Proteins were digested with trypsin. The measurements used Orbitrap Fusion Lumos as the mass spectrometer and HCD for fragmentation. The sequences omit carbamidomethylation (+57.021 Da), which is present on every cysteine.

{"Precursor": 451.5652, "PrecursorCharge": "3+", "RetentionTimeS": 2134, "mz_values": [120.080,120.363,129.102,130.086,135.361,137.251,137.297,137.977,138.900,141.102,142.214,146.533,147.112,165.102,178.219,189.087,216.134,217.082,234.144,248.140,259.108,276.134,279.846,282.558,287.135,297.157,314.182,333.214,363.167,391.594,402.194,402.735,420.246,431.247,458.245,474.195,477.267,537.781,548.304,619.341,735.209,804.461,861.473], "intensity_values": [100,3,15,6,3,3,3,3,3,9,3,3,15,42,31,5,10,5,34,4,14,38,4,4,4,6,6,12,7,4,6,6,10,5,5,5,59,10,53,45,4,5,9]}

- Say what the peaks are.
  120.080 [F immonium], 129.102 [y1-H2O], 130.086 [y1-NH3], 147.112 [y1], 189.087 [int. SE-CO], 216.134 [y2-H2O], 217.082 [int. SE], 234.144 [y2], 248.140 [a2], 259.108 [b2-NH3], 276.134 [b2], 287.135 [int. AAGS], 314.182 [int. K[+114.0429]A], 333.214 [y3], 363.167 [b3], 420.246 [y4], 431.247 [y8 2+], 474.195 [b4-H2O], 477.267 [y5], 548.304 [y6], 619.341 [y7], 861.473 [y8]

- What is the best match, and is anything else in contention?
  FQSEK[+114.0429]AAGSVSK - 99%